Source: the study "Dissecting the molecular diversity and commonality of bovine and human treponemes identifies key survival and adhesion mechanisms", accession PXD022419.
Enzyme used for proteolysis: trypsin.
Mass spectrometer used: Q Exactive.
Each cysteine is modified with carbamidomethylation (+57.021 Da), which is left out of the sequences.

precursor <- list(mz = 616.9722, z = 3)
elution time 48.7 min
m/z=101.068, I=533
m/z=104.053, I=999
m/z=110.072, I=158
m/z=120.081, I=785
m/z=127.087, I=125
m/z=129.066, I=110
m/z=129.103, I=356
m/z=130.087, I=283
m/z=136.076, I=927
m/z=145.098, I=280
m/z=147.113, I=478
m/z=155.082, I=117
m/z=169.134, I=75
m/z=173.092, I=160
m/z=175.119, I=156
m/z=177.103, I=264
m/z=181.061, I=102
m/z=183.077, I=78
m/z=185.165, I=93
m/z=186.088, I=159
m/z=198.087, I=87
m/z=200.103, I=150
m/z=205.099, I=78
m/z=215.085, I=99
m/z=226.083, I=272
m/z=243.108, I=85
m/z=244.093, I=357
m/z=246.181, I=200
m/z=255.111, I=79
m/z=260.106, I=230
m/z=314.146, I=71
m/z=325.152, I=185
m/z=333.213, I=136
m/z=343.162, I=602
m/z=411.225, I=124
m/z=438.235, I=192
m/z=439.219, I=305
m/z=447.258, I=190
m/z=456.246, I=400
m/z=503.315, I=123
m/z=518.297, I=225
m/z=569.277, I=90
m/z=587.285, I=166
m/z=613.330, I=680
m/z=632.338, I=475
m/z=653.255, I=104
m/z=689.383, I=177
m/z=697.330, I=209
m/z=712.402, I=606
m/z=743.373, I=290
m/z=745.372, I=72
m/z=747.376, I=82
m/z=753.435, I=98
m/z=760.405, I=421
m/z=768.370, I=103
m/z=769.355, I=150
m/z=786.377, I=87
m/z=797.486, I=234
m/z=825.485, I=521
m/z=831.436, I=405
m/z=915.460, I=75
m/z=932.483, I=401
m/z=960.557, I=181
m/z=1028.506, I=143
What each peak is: 147.113 is y1 +K, 246.181 is y2 +V, 333.213 is y3 +S, 447.258 is y4 +N, 518.297 is y5 +A, 632.338 is y6 +N, 760.405 is y7 +Q, 831.436 is y8 +A, 932.483 is y9 +T, 697.330 is y13^2+, 244.093 is b2 +QD, 343.162 is b3 +V, 456.246 is b4 +I, 587.285 is b5 +M, 786.377 is b7 +QA, 129.103 is y1-H2O, 130.087 is y1-NH3, 743.373 is y7-NH3, 915.460 is y9-NH3, 745.372 is y14-NH3^2+, 226.083 is b2-H2O, 325.152 is b3-H2O, 438.235 is b4-H2O, 439.219 is b4-NH3, 569.277 is b5-H2O, 768.370 is b7-H2O, 769.355 is b7-NH3, 145.098 is TA-CO internal, 155.082 is TA-H2O internal, 173.092 is TA internal, 186.088 is NA internal, 200.103 is QA internal, 243.108 is QN internal, 260.106 is MQ internal, 314.146 is AQN internal, 104.053 is M immonium
Match: QDVIMQAMTAQNANSVK
Assignment confidence: 0.99
Molecular formula: C75H129N23O27S2
Intensity explained: 58%
Source protein: Methyl-accepting chemotaxis protein (HMPREF9195_00846, A0AA87NRC0)
Location: 609-625
Neutral mass: 1847.895 Da
Likely co-fragmented peptide: ILRDDVLYTAADGTVVK, charge 3, m/z 617.01; its peaks: 613.330 is b5, 689.383 is y7, 712.402 is b6, 825.485 is b7